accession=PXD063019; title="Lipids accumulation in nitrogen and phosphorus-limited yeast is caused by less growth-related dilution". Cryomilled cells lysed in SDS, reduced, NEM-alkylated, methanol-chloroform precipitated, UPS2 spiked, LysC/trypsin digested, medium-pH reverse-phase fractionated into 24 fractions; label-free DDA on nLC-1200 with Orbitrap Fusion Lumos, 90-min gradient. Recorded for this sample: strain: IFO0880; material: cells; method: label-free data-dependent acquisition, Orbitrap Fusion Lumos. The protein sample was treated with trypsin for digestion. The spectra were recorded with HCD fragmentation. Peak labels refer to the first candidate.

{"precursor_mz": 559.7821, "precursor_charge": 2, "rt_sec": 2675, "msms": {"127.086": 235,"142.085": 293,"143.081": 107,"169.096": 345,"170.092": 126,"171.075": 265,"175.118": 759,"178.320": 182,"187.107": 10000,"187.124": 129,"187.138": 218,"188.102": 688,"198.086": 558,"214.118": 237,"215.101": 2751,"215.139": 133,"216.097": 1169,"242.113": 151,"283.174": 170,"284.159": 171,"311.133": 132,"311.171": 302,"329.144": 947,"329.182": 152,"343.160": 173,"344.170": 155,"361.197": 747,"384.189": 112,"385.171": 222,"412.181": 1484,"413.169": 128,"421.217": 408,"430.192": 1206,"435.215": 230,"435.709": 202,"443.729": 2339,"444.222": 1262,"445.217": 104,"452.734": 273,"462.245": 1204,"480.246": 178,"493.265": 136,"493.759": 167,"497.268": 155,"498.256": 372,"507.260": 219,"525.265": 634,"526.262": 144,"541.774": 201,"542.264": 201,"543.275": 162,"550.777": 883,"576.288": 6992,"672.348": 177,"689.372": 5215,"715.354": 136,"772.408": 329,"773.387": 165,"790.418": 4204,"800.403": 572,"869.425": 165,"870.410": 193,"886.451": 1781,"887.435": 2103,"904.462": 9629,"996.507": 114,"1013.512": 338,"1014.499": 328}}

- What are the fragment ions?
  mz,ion
175.118,y1 +R
361.197,y2 +W
462.245,y3 +T
576.288,y4 +N
689.372,y5 +I
790.418,y6 +T
904.462,y7 +N
452.734,y7^2
215.101,b2 +DV
329.144,b3 +N
430.192,b4 +T
543.275,b5 +I
344.170,y2-NH3
445.217,y3-NH3
672.348,y5-NH3
772.408,y6-H2O
773.387,y6-NH3
886.451,y7-H2O
887.435,y7-NH3
443.729,y7-H2O^2
444.222,y7-NH3^2
493.265,y8-H2O^2
493.759,y8-NH3^2
311.133,b3-H2O
412.181,b4-H2O
413.169,b4-NH3
525.265,b5-H2O
187.107,a2
550.777,prec-H2O^2
188.102,NT-CO internal
198.086,NT-H2O internal
214.118,VN internal
215.139,TI internal
216.097,NT internal
311.171,NTI-H2O internal
329.182,NTI internal

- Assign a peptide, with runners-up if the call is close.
  1) DVNTINTWR [very strong, 99%]

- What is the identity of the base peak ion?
  The peak at m/z 187.107 is the ion a2, which here means the first 2 residues (DV), charge 1+, minus CO.

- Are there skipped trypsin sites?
  The peptide contains none.

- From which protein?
  Glycoside hydrolase superfamily (AAT19DRAFT_9135, A0A2T0AJ65, Rhodotorula toruloides), residues 409 to 417 (not unique: other genes encoding it, 3).

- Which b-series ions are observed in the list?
  b2, b3, b4 and b5.